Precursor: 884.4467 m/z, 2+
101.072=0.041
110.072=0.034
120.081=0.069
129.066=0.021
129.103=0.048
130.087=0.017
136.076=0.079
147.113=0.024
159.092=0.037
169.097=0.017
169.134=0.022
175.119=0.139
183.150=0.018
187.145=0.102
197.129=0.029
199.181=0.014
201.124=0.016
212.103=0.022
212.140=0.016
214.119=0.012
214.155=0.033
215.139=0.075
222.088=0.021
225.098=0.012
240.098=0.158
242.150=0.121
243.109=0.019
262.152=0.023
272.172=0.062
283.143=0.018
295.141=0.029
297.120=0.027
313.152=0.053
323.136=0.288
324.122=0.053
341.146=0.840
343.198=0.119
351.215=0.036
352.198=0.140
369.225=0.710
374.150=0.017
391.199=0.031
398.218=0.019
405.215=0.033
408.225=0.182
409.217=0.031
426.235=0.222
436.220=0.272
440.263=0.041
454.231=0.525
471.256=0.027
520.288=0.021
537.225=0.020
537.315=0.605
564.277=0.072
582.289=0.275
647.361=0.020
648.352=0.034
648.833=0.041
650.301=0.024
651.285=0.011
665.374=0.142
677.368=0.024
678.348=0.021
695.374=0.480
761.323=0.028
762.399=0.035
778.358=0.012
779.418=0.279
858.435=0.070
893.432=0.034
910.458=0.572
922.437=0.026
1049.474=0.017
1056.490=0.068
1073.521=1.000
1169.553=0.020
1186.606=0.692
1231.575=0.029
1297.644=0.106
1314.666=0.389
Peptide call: (-17.03)-QQTLQLYMNQPAPPR
How sure: 99%
Elemental formula: C78H122N22O23S
Calculated mass: 1766.8774 Da
Error: +0.8 ppm
Bonds covered: 13 of 14
Precursor neutral mass: 1766.879 Da
Peak labels: 101.072 [imm. Q], 136.076 [imm. Y], 169.097 [int. PA], 175.119 [y(1)], 187.145 [int. TL-28], 197.129 [int. TL-18], 212.103 [a(2)], 214.155 [int. LQ-28], 215.139 [int. TL], 222.088 [b(2)-18], 240.098 [b(2)], 242.150 [int. LQ], 243.109 [int. NQ], 272.172 [y(2)], 313.152 [a(3)], 323.136 [b(3)-18], 324.122 [b(3)-17], 341.146 [b(3)], 343.198 [int. QTL], 351.215 [y(3)-18], 352.198 [y(3)-17], 369.225 [y(3)], 374.150 [int. MNQ], 405.215 [int. QLY], 426.235 [a(4)], 436.220 [b(4)-18], 440.263 [y(4)], 454.231 [b(4)], 471.256 [int. QTLQ], 520.288 [y(5)-17], 537.315 [y(5)], 564.277 [b(5)-18], 582.289 [b(5)], 648.352 [y(6)-17], 665.374 [y(6)], 677.368 [b(6)-18], 678.348 [b(6)-17], 695.374 [b(6)], 779.418 [y(7)], 858.435 [b(7)], 893.432 [y(8)-17], 910.458 [y(8)], 1056.490 [y(9)-17], 1073.521 [y(9)], 1186.606 [y(10)], 1231.575 [b(10)], 1297.644 [y(11)-17], 1314.666 [y(11)]

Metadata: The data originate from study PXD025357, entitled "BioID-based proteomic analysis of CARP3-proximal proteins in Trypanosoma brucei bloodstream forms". Material from Trypanosoma brucei was analysed. Experimental condition: material: cells; time: bloodstream form. Digestion protease: trypsin. Spectra were acquired on Q Exactive. Fragment m/z values are singly charged equivalents where a charge could be assigned, and as recorded otherwise.